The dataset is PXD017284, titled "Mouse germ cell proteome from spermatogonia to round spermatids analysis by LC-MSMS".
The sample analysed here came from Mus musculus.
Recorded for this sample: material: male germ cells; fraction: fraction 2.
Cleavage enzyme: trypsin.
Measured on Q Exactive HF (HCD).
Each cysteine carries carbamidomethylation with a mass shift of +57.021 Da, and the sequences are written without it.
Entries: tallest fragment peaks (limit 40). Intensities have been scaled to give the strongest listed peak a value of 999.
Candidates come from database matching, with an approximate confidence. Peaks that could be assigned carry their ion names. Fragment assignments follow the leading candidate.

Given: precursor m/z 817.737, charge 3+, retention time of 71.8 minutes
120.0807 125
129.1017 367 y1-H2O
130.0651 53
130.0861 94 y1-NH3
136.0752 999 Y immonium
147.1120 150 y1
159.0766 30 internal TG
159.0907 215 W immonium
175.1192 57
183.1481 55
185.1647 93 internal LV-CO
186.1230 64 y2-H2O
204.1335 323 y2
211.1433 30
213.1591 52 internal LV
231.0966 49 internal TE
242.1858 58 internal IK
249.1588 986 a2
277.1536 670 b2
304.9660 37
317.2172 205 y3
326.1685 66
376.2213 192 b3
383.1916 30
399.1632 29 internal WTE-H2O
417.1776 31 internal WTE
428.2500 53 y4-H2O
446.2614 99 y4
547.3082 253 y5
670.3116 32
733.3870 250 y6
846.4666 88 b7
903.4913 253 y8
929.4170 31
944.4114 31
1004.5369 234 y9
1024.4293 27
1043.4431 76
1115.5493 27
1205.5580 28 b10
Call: YLVIKDNEDDNQTGLWTELGK
Estimated probability: 0.99
Modifications: none | Cleavages seen: 12 of 20 | Neutral mass: 2450.189 Da | Order not fixed by the main ion series: Y1-L2, I4-N7, E8-D10, N11-Q12, G14-L15